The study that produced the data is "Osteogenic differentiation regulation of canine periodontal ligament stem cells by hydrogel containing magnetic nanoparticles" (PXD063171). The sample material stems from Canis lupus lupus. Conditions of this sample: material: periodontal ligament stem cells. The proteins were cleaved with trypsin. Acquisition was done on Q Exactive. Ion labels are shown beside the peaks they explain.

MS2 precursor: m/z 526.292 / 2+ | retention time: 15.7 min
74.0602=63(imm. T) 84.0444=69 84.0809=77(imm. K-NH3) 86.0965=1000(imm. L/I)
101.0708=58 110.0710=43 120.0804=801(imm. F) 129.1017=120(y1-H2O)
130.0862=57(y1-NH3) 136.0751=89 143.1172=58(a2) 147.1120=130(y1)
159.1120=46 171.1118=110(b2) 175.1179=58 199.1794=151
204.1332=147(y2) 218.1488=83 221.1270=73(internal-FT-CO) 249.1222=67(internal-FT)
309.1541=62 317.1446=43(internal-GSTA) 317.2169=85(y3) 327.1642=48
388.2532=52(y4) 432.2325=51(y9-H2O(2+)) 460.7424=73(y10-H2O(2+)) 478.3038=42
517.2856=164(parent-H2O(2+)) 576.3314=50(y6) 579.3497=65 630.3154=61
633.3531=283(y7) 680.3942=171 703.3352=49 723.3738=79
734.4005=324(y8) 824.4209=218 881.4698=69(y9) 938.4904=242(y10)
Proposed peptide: LGFTGSTAIGK (secure, 99%)
Chemical formula: C47H78N12O15
Calculated monoisotopic mass: 1050.5710 Da
Observed mass: 1050.569 Da